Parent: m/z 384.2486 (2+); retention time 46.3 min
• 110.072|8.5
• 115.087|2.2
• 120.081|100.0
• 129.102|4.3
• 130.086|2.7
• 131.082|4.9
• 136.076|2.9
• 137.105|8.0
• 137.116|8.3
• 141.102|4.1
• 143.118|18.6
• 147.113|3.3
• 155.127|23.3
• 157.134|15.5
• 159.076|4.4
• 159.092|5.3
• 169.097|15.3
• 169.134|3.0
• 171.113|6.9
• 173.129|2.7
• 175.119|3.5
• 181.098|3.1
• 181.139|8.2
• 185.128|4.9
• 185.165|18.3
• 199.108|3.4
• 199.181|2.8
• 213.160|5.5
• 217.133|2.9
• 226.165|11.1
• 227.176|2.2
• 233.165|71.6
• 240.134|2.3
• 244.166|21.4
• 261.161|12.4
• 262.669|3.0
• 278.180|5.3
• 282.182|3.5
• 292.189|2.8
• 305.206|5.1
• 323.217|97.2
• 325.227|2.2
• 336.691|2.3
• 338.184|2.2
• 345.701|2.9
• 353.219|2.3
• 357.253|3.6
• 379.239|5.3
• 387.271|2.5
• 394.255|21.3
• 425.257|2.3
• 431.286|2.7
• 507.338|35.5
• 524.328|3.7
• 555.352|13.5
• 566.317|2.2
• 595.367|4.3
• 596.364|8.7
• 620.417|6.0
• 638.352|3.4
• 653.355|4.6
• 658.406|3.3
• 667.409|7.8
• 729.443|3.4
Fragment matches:
- 155.127: y1 +K[Label:13C(6)15N(2)]
- 226.165: y2 +A
- 323.217: y3 +P
- 394.255: y4 +A
- 507.338: y5 +L
- 620.417: y6 +I
- 261.161: b2 +FI
- 137.116: y1-H2O
- 305.206: y3-H2O
- 524.328: b5-H2O
- 595.367: b6-H2O
- 233.165: a2
- 141.102: int. AP-CO
- 157.134: int. LA-CO
- 169.097: int. AP
- 185.128: int. LA
- 199.181: int. IL-CO
- 227.176: int. IL
- 240.134: int. APA
- 282.182: int. LAP
- 353.219: int. LAPA
- 120.081: immonium F
Peptide candidates: {"FILAPAK[Label:13C(6)15N(2)]": "very high"}
Modifications: a heavy SILAC label on K7
Molecular formula: C32[13C]6H62N6[15N]2O8
Monoisotopic mass: 766.4833 Da
Error: -0.8 ppm
Intensity explained: 67%
Cleavages seen: 6 of 6
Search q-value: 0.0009
From protein: Prolyl 4-hydroxylase subunit alpha-1 (P4HA1, P13674)
Location: 321-327
Organism: Homo sapiens
Stretches of unproven order: none

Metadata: The sample is from Homo sapiens. Quantitative proteomic characterization of stomach (gastric) cancer cell lines using a SILAC-labelled reference proteome as an internal standard. Several gastric cancer cell lines (SNU-1, SNU-5, SNU-16, MKN-45, MKN-74) were analysed with replicates and peptide fractionation. Sample details: strain: SNU-1; material: cells; health: stomach cancer; fraction: fraction 7. The digest was prepared with trypsin. Instrument and fragmentation method: Q Exactive, HCD.